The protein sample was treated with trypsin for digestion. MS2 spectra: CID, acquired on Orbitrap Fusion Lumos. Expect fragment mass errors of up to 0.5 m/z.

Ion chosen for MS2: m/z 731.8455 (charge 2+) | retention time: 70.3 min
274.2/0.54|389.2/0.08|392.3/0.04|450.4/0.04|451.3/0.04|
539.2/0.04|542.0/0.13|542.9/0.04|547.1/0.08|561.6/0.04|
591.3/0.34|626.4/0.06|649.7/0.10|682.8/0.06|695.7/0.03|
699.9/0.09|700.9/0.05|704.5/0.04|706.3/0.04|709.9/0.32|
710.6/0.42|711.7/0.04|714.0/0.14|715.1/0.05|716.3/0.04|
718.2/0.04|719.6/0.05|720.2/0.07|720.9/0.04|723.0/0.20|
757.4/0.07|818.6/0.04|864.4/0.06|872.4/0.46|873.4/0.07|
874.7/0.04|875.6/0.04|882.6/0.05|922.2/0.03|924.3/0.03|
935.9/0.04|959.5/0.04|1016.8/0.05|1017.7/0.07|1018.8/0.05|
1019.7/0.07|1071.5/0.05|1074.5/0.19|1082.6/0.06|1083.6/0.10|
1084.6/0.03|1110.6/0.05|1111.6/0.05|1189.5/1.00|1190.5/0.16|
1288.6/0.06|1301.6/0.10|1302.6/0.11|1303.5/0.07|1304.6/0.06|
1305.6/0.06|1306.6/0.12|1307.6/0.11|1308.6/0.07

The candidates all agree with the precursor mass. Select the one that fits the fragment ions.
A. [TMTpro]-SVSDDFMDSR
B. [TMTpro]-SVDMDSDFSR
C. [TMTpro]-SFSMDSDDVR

[TMTpro]-SFSMDSDDVR, labeled C. Matching b and y ions: 3 for A, 3 for B and 15 for C.

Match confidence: very high
Interpreted peaks: 274.2: y2+; 389.2: y3+; 392.3: b1+; 539.2: b2+; 591.3: y5+; 626.4: b3+; 706.3: y6+; 723.0: prec-H2O++; 757.4: b4+; 872.4: b5+; 873.4: b5+ iso1; 924.3: y8+; 959.5: b6+; 1071.5: y9+; 1074.5: b7+; 1189.5: b8+; 1190.5: b8+ iso1; 1288.6: b9+